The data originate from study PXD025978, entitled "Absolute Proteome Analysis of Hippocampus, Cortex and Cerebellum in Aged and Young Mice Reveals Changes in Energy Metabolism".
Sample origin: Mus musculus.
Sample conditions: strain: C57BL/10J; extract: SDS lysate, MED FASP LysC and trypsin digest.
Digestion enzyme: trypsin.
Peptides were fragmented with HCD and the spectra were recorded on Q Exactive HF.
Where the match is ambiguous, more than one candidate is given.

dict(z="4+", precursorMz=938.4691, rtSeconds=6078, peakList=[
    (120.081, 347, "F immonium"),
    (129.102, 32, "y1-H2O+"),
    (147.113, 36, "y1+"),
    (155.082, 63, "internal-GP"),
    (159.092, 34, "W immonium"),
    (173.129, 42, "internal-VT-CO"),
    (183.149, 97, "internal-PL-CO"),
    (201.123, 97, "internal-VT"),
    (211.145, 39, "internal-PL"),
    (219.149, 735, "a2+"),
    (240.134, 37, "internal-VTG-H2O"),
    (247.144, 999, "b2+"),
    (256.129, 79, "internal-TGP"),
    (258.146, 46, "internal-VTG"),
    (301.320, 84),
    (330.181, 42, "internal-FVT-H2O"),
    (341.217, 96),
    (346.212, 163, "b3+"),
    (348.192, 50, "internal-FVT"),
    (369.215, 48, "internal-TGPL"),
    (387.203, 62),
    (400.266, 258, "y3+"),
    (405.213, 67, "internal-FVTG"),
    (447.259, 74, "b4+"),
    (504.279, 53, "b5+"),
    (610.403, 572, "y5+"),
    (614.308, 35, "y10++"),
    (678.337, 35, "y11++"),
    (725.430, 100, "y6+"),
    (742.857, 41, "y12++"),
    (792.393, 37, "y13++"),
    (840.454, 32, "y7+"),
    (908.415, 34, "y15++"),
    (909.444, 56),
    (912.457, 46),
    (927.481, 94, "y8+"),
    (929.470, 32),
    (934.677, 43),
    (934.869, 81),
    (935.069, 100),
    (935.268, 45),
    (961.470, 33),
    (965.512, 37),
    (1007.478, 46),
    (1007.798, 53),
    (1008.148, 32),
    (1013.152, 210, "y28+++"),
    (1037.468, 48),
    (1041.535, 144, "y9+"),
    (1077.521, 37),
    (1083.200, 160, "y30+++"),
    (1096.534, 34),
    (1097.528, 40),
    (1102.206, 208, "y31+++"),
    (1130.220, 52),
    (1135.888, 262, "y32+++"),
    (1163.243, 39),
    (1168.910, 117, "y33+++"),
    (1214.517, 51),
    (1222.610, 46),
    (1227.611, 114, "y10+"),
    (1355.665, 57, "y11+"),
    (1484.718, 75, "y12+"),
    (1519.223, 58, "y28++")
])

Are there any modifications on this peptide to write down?
Nope.

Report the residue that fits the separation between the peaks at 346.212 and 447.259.
A residue mass of 101.048, that of threonine (T), matches the observed gap of 101.047.

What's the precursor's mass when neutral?
Neutral mass = 4 × (m/z − 1.00728) = 3749.847 Da.

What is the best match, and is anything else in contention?
1. VFVTGPLPAEGRAALAQAADCEVEQWNSDDPIPRK - high

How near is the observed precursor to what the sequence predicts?
Compared with the calculated m/z (938.4691), the error amounts to 0.0 ppm.

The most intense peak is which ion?
Ion b2+ is the peak at m/z 247.144: the first 2 residues (VF), charge 1+.

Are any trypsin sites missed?
2 left uncut: after R12 and R34.